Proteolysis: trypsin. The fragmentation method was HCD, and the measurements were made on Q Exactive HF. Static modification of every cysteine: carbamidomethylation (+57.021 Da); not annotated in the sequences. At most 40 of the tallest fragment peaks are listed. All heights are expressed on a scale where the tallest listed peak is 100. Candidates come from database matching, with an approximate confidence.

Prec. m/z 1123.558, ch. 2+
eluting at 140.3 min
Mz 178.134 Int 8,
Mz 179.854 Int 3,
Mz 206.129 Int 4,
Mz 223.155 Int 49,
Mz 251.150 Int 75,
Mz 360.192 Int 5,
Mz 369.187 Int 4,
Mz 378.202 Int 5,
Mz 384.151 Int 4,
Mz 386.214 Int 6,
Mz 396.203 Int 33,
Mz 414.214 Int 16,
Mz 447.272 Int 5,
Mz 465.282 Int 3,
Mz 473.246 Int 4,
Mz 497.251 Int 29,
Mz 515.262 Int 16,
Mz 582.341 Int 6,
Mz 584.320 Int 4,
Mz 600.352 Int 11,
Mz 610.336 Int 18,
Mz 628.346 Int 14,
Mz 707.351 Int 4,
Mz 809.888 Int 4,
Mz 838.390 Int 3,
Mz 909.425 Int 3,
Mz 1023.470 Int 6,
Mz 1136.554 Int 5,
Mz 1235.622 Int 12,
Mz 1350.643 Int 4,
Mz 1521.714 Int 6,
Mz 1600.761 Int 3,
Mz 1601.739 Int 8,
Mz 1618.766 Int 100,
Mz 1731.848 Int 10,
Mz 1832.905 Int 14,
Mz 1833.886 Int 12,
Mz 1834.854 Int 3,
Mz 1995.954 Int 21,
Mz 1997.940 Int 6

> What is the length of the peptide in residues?
20 residues in total.

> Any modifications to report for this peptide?
No modification to report.

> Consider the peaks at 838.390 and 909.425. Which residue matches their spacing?
The spacing comes out at 71.035. That corresponds to alanine (A), residue mass 71.037.

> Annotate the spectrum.
386.214 -> y3 +PNR, 473.246 -> y4 +S, 707.351 -> y6 +SF, 838.390 -> y7 +M, 909.425 -> y8 +A, 1023.470 -> y9 +N, 1136.554 -> y10 +I, 1235.622 -> y11 +V, 1350.643 -> y12 +D, 1521.714 -> y14 +GN, 1618.766 -> y15 +P, 809.888 -> y15^2+, 1731.848 -> y16 +L, 1832.905 -> y17 +T, 1995.954 -> y18 +Y, 251.150 -> b2 +HL, 414.214 -> b3 +Y, 515.262 -> b4 +T, 628.346 -> b5 +L, 369.187 -> y3-17, 1600.761 -> y15-18, 1601.739 -> y15-17, 396.203 -> b3-18, 497.251 -> b4-18, 610.336 -> b5-18, 223.155 -> a2, 600.352 -> a5, 360.192 -> LYT-18 internal, 378.202 -> LYT internal, 384.151 -> PGND internal

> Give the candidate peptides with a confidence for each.
HLYTLPGNDVINAMSFSPNR
Reliability: firm, 99%

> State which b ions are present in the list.
b2, b3, b4 and b5.

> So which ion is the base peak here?
The signal at m/z 1618.766 corresponds to y15, namely the last 15 residues (PGNDVINAMSFSPNR), charge 1+.

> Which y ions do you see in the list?
y3, y4, y6, y7, y8, y9, y10, y11, y12, y14, y15, y16, y17 and y18.

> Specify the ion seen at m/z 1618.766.
For m/z 1618.766, the assignment is y15: the last 15 residues (PGNDVINAMSFSPNR), charge 1+.